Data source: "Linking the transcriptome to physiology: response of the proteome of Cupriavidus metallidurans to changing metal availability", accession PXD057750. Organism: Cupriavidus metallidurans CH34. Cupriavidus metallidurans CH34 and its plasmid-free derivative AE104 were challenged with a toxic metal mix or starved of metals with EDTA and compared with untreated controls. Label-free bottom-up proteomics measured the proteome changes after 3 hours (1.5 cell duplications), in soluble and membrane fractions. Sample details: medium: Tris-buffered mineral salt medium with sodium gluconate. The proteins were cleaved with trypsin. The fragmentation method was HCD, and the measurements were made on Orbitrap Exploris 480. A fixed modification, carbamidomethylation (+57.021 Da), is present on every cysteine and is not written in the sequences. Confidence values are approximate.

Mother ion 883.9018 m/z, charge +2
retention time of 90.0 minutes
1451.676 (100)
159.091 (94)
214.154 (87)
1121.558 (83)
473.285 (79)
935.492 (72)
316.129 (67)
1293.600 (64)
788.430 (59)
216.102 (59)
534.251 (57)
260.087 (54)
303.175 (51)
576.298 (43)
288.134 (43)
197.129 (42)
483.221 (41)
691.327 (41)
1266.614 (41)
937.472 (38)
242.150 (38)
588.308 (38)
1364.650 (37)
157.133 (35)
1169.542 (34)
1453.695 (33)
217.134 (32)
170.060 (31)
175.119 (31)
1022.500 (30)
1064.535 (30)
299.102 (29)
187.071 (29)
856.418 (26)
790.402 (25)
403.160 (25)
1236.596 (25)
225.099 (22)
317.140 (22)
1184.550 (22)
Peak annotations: 159.091 -> immonium W; 175.119 -> y1; 187.071 -> int GE; 288.134 -> a2; 316.129 -> b2; 403.160 -> b3; 473.285 -> y4; 588.308 -> y5; 788.430 -> y7; 935.492 -> y8; 1064.535 -> y9; 1121.558 -> y10; 1236.596 -> y11; 1293.600 -> y12; 1364.650 -> y13; 1451.676 -> y14
Best candidate: WESAGDGEFSIDAINR - firm, 99%
Intensity explained: 48%; Protein: Chaperone protein HtpG (htpG, Q1LKE3); Location: 155-170; Species: Cupriavidus metallidurans; Precursor neutral mass: 1765.789 Da; Residues whose order the peaks leave open: W1-E2, S10-I11, A13-N15